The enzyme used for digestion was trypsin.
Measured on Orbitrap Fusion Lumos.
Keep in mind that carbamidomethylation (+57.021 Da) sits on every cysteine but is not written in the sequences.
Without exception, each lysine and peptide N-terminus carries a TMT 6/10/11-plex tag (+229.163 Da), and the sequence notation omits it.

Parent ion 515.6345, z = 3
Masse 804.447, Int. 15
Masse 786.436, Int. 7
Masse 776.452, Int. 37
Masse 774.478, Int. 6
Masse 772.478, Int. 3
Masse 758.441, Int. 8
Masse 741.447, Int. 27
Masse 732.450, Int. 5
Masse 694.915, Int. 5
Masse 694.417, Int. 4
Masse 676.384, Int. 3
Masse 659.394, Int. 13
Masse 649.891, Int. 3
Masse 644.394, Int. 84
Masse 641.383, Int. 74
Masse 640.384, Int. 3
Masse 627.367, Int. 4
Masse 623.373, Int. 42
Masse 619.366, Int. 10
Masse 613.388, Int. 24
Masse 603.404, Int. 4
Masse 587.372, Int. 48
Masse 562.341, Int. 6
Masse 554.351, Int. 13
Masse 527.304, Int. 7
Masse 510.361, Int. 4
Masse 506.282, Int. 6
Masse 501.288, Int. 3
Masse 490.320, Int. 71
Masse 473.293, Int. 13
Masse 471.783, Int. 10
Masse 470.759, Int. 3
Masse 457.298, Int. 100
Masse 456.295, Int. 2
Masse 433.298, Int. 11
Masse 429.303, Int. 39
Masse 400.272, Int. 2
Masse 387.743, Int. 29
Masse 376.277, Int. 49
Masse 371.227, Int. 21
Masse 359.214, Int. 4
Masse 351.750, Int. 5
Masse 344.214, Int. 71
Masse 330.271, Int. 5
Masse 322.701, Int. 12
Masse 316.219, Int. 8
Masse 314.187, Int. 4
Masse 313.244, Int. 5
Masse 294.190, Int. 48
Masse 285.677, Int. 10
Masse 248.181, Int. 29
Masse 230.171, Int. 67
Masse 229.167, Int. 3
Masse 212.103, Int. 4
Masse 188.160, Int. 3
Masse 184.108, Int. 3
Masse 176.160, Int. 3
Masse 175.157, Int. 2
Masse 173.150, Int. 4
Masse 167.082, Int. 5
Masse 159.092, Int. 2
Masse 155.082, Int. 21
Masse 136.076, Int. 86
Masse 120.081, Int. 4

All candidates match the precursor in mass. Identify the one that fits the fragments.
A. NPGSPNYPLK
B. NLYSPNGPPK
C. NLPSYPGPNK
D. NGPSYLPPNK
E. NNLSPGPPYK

The answer is C, NLPSYPGPNK. Series b and y, matched ions: 2 for A, 6 for B, 13 for C, 5 for D and 2 for E.

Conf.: 0.99
Fragment ions: 457.298 (b2), 136.076 (immonium Y), 644.394 (y4), 641.383 (b4), 490.320 (y2), 344.214 (b1), 230.171 (cleaved tag), 376.277 (y1), 587.372 (y3), 294.190 (y3^2), 623.373 (b4-H2O), 429.303 (a2), 776.452 (a5), 741.447 (y5), 613.388 (a4), 371.227 (y5^2), 155.082 (internal PG), 804.447 (b5), 554.351 (b3), 473.293 (y2-NH3), 322.701 (y4^2), 285.677 (y3-NH3^2), 316.219 (a1), 786.436 (b5-H2O), 314.187 (y4-NH3^2), 212.103 (internal PN), 627.367 (y4-NH3), 184.108 (internal PN-CO)
Probable co-eluting peptide: EFLLHNEGK, charge 3, m/z 515.63; its peaks: 433.298 (y2), 506.282 (b2), 562.341 (y3), 619.366 (b3), 676.384 (y4), 732.450 (b4)